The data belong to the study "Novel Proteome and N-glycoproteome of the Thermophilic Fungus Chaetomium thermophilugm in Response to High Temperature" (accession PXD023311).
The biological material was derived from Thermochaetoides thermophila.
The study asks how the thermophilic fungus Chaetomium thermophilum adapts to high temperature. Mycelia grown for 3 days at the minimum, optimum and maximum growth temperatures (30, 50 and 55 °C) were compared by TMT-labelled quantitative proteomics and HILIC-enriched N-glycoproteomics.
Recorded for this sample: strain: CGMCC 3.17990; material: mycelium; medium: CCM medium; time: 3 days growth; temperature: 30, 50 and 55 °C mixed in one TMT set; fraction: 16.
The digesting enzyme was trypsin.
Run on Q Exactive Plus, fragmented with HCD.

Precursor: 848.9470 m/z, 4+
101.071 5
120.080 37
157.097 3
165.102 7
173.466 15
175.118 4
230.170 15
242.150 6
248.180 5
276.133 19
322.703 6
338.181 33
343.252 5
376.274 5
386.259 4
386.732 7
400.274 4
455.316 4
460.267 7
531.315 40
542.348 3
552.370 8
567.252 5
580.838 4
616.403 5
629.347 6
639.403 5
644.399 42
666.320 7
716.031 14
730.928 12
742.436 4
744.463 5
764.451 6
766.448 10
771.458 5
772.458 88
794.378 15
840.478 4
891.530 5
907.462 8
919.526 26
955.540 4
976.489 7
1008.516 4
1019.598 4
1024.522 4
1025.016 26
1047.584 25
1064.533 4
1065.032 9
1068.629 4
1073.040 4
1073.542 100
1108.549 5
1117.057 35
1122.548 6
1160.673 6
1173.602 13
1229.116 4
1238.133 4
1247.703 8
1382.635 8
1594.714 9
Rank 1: [+229.1629]-IGMIQFQLSPPK[+229.1629]PDMENTIQVNDYR (prob. 0.99)
Calculated monoisotopic mass: 3391.7674 Da
Precursor mass error: -2.5 ppm
Source protein: T-complex protein 1 subunit delta (CTHT_0054460, G0SBR0)
Residues whose order the peaks leave open: P13-D14, M15-E16, N22-D23
Annotated peaks: 101.071 = imm(Q), 120.080 = imm(F), 175.118 = y1, 230.170 = cleaved tag, 242.150 = internal-IQ, 276.133 = internal-QF, 338.181 = y2, 343.252 = b1, 400.274 = b2, 455.316 = internal-PK[+229.1629], 531.315 = b3, 552.370 = internal-PPK[+229.1629], 567.252 = y4, 616.403 = a4, 639.403 = internal-SPPK[+229.1629], 644.399 = b4, 666.320 = y5, 716.031 = y16^3, 744.463 = a5, 764.451 = internal-PPK[+229.1629]PD, 772.458 = b5, 794.378 = y6, 891.530 = a6, 907.462 = y7, 919.526 = b6, 976.489 = y14^2, 1008.516 = y8, 1025.016 = y15^2, 1047.584 = b7, 1064.533 = y16-H2O^2, 1065.032 = y16-NH3^2, 1073.542 = y16^2, 1108.549 = y17-NH3^2, 1117.057 = y17^2, 1122.548 = y9, 1160.673 = b8, 1173.602 = y18^2, 1229.116 = y19-NH3^2, 1247.703 = b9, 1382.635 = y11, 1594.714 = y13